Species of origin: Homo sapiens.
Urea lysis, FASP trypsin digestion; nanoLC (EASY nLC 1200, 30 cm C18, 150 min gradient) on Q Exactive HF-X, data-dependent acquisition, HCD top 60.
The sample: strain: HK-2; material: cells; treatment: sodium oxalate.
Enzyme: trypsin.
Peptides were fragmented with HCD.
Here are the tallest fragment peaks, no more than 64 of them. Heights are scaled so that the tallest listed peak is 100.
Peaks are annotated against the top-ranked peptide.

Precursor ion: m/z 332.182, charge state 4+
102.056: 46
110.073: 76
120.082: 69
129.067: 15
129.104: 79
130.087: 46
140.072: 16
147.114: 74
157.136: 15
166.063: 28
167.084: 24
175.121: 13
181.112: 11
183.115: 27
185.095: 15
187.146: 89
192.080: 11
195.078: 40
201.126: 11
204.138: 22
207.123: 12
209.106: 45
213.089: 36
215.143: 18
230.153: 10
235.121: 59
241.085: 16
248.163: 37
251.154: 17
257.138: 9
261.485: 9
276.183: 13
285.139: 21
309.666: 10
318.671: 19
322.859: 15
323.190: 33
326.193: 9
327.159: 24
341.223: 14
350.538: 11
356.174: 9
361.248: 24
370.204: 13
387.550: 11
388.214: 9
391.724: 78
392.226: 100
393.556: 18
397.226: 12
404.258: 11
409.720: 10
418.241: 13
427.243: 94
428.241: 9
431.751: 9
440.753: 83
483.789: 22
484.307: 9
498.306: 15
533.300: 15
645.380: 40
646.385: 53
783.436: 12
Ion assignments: {"a1": 102.06, "Imm-H": 110.07, "Imm-F": 120.08, "y1-H2O": 129.10, "y1-NH3": 130.09, "y1": 147.11, "y2-H2O": 230.15, "b2-H2O": 241.09, "y2": 248.16, "y6(3+)": 261.49, "y8(3+)": 322.86, "y5(2+)": 323.19, "int. AHF": 356.17, "y3": 361.25, "y6(2+)": 391.72, "y7-H2O(2+)": 418.24, "y7(2+)": 427.24, "y8(2+)": 483.79, "y4": 498.31, "y5": 645.38}
Assignment: EETLAHFHLTK
Confidence: 0.99
Modifications: none | Elemental formula: C60H92N16O18 | Protein match: Hexokinase-1 (HK1, P19367) | Location: 471-481 | Peptide ends: one end was not made by the enzyme